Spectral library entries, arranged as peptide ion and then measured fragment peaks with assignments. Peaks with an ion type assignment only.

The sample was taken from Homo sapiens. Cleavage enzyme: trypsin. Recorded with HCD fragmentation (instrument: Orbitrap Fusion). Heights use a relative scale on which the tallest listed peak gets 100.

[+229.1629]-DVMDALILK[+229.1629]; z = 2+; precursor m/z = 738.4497
230.169 96 intact tag
300.155 5 internal-DAL
345.196 86 b1+
376.274 75 y1+
416.270 15 a2+
444.263 35 b2+
489.358 47 y2+
575.307 15 b3+
602.441 30 y3+
690.330 100 b4+
715.525 11 y4+
729.444 7 parent-H2O++
733.373 8 a5+
761.368 64 b5+
786.560 34 y5+
874.453 79 b6+
901.586 14 y6+
959.542 6 a7+
987.534 39 b7+
1032.629 19 y7+
1100.623 10 b8+
1131.695 14 y8+
Match probability: 99%

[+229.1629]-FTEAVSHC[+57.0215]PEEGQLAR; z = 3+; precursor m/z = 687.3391
120.080 13 immonium F
175.118 15 y1+
230.169 100 intact tag
544.323 35 y5+
607.330 20 b3+
673.358 11 y6+
678.363 29 b4+
777.436 27 b5+
802.406 7 y7+
846.454 19 b6-H2O+
864.464 40 b6+
899.456 50 y8+
1059.483 14 y9+
Match probability: 99%

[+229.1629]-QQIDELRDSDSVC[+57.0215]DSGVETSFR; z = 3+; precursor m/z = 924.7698
120.080 25 immonium F
133.043 12 immonium C(cam)
158.092 11 y1-NH3+
175.118 64 y1+
230.170 72 intact tag
305.160 13 y2-NH3+
322.188 10 y2+
330.232 20 a1+
358.228 40 b1+
409.218 13 y3+
486.287 33 b2+
510.265 33 y4+
556.817 11 b7++
599.372 17 b3+
614.332 13 b8++
614.834 13 b8++ M+1
639.304 10 y5+
714.396 65 b4+
715.362 79 b10++
758.874 16 b11++
795.401 16 y7+
808.414 15 b12++
843.438 53 b5+
882.430 100 y8+
919.102 15 parent-NH3+++
945.935 37 b14++
956.532 17 b6+
965.433 34 y17++
997.457 17 y9+
1017.965 34 b16++
1029.961 27 y18++
1030.454 38 y18++ M+1
1132.012 12 b18++
1157.493 37 y10+
1256.549 11 y11+
1299.583 12 b21++
1343.586 67 y12+
1545.657 15 y14+
1660.670 10 y15+
Match probability: 99%

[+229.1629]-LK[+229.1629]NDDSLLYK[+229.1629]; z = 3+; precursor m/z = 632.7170
136.075 15 immonium Y
230.170 100 intact tag
315.259 8 a1+
343.255 8 b1+
376.275 59 y1+
407.783 8 b3++
465.294 38 b4++
522.807 72 b5++
539.338 44 y2+
557.312 6 b6-H2O++
566.322 41 b6++
622.866 29 b7++
626.715 9 parent-H2O+++
652.421 25 y3+
679.404 19 b8++
765.505 7 y4+
777.456 6 y9++
852.538 25 y5+
967.558 10 y6+
1044.621 6 b5+
1131.623 6 b6+
1196.621 6 y8+
1216.733 5 a7+
1244.717 8 b7+
Match probability: 99%

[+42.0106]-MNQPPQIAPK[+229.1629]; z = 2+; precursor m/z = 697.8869
146.063 16 a1+
174.058 21 b1+
198.124 5 internal-QP-CO
226.119 25 internal-QP
230.170 62 intact tag
243.108 23 internal-NQ
288.101 12 b2+
323.172 19 internal-QPP
339.203 10 internal-PQI
376.275 54 y1+
410.240 5 internal-PQIA
416.158 6 b3+
433.273 5 y6-NH3++
436.255 13 internal-PPQI
441.784 7 y6++
473.328 100 y2+
490.308 28 y7++
507.291 11 internal-PPQIA
544.365 47 y3+
657.449 23 y4+
768.488 7 y5-NH3+
785.510 5 y5+
882.557 20 y6+
979.614 13 y7+
Match probability: 99%

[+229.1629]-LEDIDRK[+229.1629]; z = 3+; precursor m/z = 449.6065
230.170 98 intact tag
258.177 7 y2-NH3++
266.691 46 y2++
315.258 7 a1+
343.254 12 b1+
376.276 39 y1+
380.747 65 y4++
438.259 10 y5++
444.298 3 a2+
472.295 20 b2+
486.272 4 b6++
502.779 5 y6++
515.347 17 y2-NH3+
559.323 9 a3+
569.308 4 b3-H2O+
587.322 100 b3+
630.377 23 y3-NH3+
700.404 4 b4+
815.432 20 b5+
Match probability: 99%